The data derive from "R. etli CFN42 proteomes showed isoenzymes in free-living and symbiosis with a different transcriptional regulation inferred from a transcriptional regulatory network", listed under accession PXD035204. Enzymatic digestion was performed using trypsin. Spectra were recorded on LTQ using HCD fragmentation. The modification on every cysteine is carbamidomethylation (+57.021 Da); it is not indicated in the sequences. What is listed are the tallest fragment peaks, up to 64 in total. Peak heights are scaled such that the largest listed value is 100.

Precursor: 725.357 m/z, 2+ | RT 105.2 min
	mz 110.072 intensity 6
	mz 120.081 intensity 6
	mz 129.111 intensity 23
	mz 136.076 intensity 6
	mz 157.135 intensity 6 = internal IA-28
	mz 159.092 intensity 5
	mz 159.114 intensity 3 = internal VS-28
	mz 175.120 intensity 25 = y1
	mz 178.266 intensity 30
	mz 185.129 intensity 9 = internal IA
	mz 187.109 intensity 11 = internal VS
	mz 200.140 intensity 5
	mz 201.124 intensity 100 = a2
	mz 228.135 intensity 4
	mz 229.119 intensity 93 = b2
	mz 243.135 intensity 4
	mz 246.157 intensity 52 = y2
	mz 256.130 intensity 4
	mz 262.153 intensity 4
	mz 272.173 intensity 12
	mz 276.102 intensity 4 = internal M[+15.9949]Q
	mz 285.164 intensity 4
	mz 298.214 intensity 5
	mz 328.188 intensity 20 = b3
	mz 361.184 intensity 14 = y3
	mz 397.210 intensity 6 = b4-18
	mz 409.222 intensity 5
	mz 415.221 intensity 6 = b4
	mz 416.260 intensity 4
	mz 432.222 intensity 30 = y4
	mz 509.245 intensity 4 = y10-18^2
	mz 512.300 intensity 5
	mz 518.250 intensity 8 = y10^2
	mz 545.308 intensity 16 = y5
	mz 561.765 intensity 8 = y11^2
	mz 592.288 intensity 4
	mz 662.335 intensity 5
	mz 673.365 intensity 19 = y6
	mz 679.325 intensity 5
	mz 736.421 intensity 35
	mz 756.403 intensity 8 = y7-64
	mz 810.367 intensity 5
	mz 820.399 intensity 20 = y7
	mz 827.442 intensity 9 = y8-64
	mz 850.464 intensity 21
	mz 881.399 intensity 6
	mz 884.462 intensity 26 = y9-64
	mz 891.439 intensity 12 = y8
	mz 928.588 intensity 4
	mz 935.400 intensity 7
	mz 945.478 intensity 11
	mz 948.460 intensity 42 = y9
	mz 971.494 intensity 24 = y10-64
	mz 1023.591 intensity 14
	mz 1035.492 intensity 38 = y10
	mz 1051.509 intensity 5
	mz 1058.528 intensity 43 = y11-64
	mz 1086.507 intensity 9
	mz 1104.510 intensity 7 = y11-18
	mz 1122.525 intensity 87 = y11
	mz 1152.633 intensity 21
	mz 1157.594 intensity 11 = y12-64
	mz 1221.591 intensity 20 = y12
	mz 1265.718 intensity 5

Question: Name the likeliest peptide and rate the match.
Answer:
- DIVSSGAM[+15.9949]QIADAR [almost certain, 99%]

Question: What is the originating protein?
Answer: 3-mercaptopyruvate sulfurtransferase (sseA, Q2K9B8), residues 164 to 177.